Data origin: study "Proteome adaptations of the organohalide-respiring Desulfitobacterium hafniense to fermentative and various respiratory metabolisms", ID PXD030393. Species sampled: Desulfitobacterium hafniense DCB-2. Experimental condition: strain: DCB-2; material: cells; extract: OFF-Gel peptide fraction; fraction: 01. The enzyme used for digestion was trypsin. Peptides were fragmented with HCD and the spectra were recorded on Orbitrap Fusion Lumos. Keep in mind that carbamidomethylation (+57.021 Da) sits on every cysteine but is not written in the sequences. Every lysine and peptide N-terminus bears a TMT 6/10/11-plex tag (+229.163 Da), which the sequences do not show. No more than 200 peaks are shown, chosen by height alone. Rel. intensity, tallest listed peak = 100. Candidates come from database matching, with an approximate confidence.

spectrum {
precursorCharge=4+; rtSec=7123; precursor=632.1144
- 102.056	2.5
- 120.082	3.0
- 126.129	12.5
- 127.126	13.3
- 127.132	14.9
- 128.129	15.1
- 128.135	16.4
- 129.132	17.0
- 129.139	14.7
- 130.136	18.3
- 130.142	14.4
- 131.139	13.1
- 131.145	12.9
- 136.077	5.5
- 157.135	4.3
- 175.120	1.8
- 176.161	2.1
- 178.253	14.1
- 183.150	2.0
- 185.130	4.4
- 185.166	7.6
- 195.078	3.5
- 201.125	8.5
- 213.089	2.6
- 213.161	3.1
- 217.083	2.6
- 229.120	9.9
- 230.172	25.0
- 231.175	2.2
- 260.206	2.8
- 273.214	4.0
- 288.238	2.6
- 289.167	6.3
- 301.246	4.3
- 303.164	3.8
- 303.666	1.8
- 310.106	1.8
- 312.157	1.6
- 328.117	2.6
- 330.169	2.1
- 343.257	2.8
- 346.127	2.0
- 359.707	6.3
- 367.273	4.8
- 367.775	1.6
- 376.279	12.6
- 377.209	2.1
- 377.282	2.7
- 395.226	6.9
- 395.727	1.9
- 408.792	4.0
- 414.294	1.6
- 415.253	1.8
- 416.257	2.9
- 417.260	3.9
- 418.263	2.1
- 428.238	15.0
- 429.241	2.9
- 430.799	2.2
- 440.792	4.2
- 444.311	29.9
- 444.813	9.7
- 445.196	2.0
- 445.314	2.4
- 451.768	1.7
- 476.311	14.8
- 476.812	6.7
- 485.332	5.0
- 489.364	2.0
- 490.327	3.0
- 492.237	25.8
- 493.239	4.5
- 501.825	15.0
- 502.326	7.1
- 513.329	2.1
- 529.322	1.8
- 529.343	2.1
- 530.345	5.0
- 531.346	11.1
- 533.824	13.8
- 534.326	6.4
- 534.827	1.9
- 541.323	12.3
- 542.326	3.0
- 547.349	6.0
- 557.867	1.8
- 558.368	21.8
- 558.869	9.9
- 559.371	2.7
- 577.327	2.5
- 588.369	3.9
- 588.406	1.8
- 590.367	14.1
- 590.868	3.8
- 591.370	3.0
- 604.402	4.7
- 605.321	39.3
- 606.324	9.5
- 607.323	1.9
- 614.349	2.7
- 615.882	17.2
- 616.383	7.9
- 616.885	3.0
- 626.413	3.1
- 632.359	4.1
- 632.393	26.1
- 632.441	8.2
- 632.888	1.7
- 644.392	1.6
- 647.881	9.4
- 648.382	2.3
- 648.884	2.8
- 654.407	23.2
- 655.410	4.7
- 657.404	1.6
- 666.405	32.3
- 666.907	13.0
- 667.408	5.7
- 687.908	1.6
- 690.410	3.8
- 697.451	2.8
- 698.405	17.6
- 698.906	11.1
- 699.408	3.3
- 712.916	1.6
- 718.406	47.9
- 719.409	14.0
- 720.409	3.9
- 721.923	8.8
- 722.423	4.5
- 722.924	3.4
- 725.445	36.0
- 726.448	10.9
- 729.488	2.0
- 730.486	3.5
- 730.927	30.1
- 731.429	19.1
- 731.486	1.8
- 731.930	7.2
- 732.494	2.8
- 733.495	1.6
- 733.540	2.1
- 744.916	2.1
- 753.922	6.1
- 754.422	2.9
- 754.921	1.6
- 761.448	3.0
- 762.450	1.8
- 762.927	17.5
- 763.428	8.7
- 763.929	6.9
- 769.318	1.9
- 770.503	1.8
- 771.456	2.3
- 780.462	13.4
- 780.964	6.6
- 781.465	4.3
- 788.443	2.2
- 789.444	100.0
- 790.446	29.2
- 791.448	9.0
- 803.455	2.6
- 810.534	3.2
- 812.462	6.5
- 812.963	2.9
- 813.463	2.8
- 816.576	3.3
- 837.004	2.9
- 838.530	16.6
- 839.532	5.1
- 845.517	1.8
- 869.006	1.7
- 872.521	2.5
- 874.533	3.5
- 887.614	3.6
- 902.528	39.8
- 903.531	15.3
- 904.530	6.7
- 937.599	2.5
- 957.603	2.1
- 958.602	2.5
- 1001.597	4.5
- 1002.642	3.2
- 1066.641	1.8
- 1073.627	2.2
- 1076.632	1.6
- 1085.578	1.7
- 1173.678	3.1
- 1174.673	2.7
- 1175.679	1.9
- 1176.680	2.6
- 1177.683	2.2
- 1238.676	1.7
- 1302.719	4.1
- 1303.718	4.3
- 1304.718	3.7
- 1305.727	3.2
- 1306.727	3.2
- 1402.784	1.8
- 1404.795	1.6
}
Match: M(ox)DLLALVETDLDAM(ox)KK (99%)
Precursor mass error: +7.3 ppm; From protein: Hydrogenase accessory protein HypB (Dhaf_4943, B8G0K0); Organism: Desulfitobacterium hafniense; Precursor neutral mass: 2524.428 Da
Annotation: 102.056 imm(E), 126.129 reporter, 127.126 reporter, 127.132 reporter, 128.129 reporter, 128.135 reporter, 129.132 reporter, 129.139 reporter, 130.136 reporter, 130.142 reporter, 131.139 reporter, 131.145 reporter, 157.135 LA-CO internal, 185.130 LA internal, 185.166 LV-CO internal, 201.125 DL-CO internal, 213.161 LV internal, 217.083 TD internal, 229.120 DL internal, 230.172 whole tag, 231.175 whole tag isotope, 312.157 VET-H2O internal, 328.117 ETD-H2O internal, 330.169 VET internal, 346.127 ETD internal, 367.273 y2^2+, 367.775 y2^2+ isotope, 376.279 y1, 377.209 b1, 377.282 y1 isotope, 408.792 y3-CH4SO^2+, 428.238 b2-CH4SO, 429.241 b2-CH4SO isotope, 440.792 y3^2+, 444.311 y4-CH4SO^2+, 444.813 y4-CH4SO^2+ isotope, 445.196 VETD internal, 445.314 y4-CH4SO^2+ 2nd isotope, 476.311 y4^2+, 476.812 y4^2+ isotope, 492.237 b2, 493.239 b2 isotope, 501.825 y5-CH4SO^2+, 502.326 y5-CH4SO^2+ isotope, 533.824 y5^2+, 534.326 y5^2+ isotope, 534.827 y5^2+ 2nd isotope, 541.323 b3-CH4SO, 542.326 b3-CH4SO isotope, 558.368 y6-CH4SO^2+, 558.869 y6-CH4SO^2+ isotope, 559.371 y6-CH4SO^2+ 2nd isotope, 577.327 a3, 590.367 y6^2+, 590.868 y6^2+ isotope, 591.370 y6^2+ 2nd isotope, 605.321 b3, 606.324 b3 isotope, 607.323 b3 2nd isotope, 615.882 y7-CH4SO^2+, 616.383 y7-CH4SO^2+ isotope, 616.885 y7-CH4SO^2+ 2nd isotope, 647.881 y7^2+, 648.382 y7^2+ isotope, 648.884 y7^2+ 2nd isotope, 654.407 b4-CH4SO, 655.410 b4-CH4SO isotope, 666.405 y8-CH4SO^2+, 666.907 y8-CH4SO^2+ isotope, 667.408 y8-CH4SO^2+ 2nd isotope, 690.410 a4, 698.405 y8^2+, 698.906 y8^2+ isotope, 699.408 y8^2+ 2nd isotope, 718.406 b4, 719.409 b4 isotope, 720.409 b4 2nd isotope, 725.445 b5-CH4SO, 726.448 b5-CH4SO isotope, 730.927 y9-CH4SO^2+, 731.429 y9-CH4SO^2+ isotope, 731.930 y9-CH4SO^2+ 2nd isotope, 733.540 y2, 753.922 y9-H2O^2+, 754.422 y9-H2O^2+ isotope, 754.921 y9-H2O^2+ 2nd isotope, 761.448 a5, 762.450 a5 isotope, 762.927 y9^2+, 763.428 y9^2+ isotope, 763.929 y9^2+ 2nd isotope, 780.462 y10-CH4SO^2+, 780.964 y10-CH4SO^2+ isotope, 781.465 y10-CH4SO^2+ 2nd isotope, 789.444 b5, 790.446 b5 isotope, 791.448 b5 2nd isotope, 803.455 y10-H2O^2+, 812.462 y10^2+, 812.963 y10^2+ isotope, 813.463 y10^2+ 2nd isotope, 816.576 y3-CH4SO, 837.004 y11-CH4SO^2+, 838.530 b6-CH4SO, 839.532 b6-CH4SO isotope, 869.006 y11^2+, 874.533 a6, 887.614 y4-CH4SO, 902.528 b6, 903.531 b6 isotope, 904.530 b6 2nd isotope, 937.599 b7-CH4SO, 1001.597 b7, 1002.642 y5-CH4SO, 1066.641 y5